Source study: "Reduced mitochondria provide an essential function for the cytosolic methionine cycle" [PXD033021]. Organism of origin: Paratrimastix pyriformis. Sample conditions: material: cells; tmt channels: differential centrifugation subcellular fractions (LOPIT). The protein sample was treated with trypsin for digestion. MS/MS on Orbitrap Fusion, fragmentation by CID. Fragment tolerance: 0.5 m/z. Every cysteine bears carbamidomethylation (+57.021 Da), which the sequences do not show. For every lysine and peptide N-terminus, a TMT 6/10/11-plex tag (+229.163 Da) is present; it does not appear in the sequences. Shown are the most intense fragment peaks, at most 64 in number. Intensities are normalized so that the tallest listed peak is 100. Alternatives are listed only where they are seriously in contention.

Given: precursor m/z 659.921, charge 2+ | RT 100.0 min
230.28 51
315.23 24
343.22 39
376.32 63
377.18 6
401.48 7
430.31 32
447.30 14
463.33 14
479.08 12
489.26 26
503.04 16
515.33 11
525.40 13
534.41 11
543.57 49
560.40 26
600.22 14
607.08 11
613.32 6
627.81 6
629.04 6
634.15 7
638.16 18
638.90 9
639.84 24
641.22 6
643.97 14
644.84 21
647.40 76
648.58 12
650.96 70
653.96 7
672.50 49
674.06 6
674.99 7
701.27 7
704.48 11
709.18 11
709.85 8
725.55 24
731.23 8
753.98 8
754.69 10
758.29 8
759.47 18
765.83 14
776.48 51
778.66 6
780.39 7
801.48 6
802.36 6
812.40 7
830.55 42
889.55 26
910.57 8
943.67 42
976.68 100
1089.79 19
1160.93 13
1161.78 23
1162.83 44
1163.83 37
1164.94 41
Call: ISLESAIK, probability 0.99
Formula: C54[13C]8H109N11[15N]2O17; Share of listed intensity explained: 56%; Precursor neutral mass: 1317.827 Da
Ion assignments:
230.28 51 ?
315.23 24 a1 or y4-18(2+)
343.22 39 b1
376.32 63 y1
377.18 6 y1 isotope
401.48 7 ?
430.31 32 b2
447.30 14 ?
463.33 14 ?
479.08 12 ?
489.26 26 y2 or y7(2+)
503.04 16 ?
515.33 11 a3
525.40 13 b3-18
534.41 11 ?
543.57 49 b3
560.40 26 y3
600.22 14 ?
607.08 11 ?
613.32 6 ?
627.81 6 ?
629.04 6 ?
634.15 7 ?
638.16 18 ?
638.90 9 ?
639.84 24 ?
641.22 6 ?
643.97 14 ?
644.84 21 ?
647.40 76 y4
648.58 12 y4 isotope
650.96 70 precursor-18(2+)
653.96 7 ?
672.50 49 b4
674.06 6 ?
674.99 7 ?
701.27 7 ?
704.48 11 ?
709.18 11 ?
709.85 8 ?
725.55 24 ?
731.23 8 ?
753.98 8 ?
754.69 10 ?
758.29 8 ?
759.47 18 b5
765.83 14 ?
776.48 51 y5
778.66 6 ?
780.39 7 ?
801.48 6 ?
802.36 6 ?
812.40 7 b6-18
830.55 42 b6
889.55 26 y6
910.57 8 ?
943.67 42 b7
976.68 100 y7
1089.79 19 ?
1160.93 13 ?
1161.78 23 ?
1162.83 44 ?
1163.83 37 ?
1164.94 41 ?